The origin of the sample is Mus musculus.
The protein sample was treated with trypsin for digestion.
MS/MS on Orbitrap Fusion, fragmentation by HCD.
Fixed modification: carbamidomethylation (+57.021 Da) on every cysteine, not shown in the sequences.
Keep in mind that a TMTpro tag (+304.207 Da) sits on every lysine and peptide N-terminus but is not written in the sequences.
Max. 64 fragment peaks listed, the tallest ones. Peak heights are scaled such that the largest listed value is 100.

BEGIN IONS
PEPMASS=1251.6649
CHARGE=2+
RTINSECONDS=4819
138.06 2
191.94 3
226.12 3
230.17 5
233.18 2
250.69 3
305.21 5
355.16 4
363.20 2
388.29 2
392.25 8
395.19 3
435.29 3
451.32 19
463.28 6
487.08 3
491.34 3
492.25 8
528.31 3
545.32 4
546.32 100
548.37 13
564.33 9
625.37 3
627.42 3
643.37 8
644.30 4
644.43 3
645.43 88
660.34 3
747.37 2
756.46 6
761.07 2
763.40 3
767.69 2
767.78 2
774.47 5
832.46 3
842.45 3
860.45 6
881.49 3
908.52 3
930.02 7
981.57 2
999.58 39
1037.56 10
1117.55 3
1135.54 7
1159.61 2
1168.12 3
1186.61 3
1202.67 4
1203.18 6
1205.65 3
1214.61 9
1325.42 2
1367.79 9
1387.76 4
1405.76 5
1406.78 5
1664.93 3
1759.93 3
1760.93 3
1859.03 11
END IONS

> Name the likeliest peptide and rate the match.
SAT[+79.9663]PPPAEPASLPQEPPK
Assignment confidence: very high

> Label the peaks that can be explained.
ion	m/z
y_1	451.32
y_2	548.37
y_3	645.43
y_4	774.47
y_6	999.58
y_10	1367.79
y_13	1664.93
y_14 2+	881.49
y_15	1859.03
y_15 2+	930.02
b_1	392.25
b_2	463.28
b_3	644.30
b_8	1135.54
y_3-H2O	627.42
y_4-H2O	756.46
y_6-H2O	981.57
b_3-H3PO4	546.32
b_4-H3PO4	643.37
b_7-H3PO4	908.52
b_8-H3PO4	1037.56
b_10-H3PO4	1205.65
b_12-H3PO4	1405.76
b_15-H3PO4	1759.93
a_2	435.29
p-H3PO4 2+	1202.67
int(PQ)	226.12
int(PQE)	355.16
int(PPPA)	363.20
int(PPAE)	395.19
int(PPPAE)	492.25
intact tag	305.21
p-H3PO4 2+ iso1	1203.18
b_12-H3PO4 iso1	1406.78
b_15-H3PO4 iso1	1760.93

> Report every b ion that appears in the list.
b1, b2, b3 and b8.

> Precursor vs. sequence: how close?
Using the theoretical m/z of 1251.6605, one obtains an error of +3.5 ppm.

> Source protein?
Ras GTPase-activating protein-binding protein 2 (G3bp2, P97379), residues 225 to 242.